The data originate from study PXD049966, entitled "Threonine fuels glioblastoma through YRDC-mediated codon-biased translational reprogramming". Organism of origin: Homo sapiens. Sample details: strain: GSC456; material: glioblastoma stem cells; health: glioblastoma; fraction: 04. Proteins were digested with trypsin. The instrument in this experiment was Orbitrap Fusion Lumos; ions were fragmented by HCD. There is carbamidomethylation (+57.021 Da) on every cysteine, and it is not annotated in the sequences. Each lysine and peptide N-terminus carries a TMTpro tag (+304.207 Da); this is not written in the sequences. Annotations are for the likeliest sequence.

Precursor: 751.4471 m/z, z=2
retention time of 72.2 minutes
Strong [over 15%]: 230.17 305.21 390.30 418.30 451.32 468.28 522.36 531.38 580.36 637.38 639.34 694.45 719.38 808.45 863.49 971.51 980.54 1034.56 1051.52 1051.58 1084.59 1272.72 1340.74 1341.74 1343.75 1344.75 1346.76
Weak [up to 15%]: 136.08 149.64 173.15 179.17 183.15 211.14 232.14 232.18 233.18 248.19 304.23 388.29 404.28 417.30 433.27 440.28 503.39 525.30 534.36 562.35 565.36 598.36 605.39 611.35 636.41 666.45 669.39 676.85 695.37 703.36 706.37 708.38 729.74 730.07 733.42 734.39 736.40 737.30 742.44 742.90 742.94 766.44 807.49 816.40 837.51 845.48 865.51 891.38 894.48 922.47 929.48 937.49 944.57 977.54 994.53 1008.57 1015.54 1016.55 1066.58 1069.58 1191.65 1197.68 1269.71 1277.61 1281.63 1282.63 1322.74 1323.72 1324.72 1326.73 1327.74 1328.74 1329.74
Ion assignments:
136.08 immonium Y
305.21 cleaved tag
390.30 a1
418.30 b1
451.32 y1
503.39 a2
522.36 y2
531.38 b2
637.38 y3
666.45 a3
694.45 b3
733.42 y4-18
734.39 y4-17
742.44 prec-18^2
742.94 prec-17^2
808.45 y5
837.51 a5
865.51 b5
971.51 y6
980.54 b6
1051.58 b7
1066.58 y7-18
1084.59 y7
Best candidate: LLYGNDAK, 0.99
Calculated monoisotopic mass: 1500.8797 Da | Mass error: -0.1 ppm | Taxon: Homo sapiens | Stretches of unproven order: G4-N5
Further peaks fit a co-eluting peptide: YGNPWEK, 2+, precursor 751.42. Ions: b2 525.30, y2 580.36, b3 639.34, b4 736.40, y3 766.44, y4 863.49, b5 922.47, y5 977.54, y6 1034.56, b6 1051.52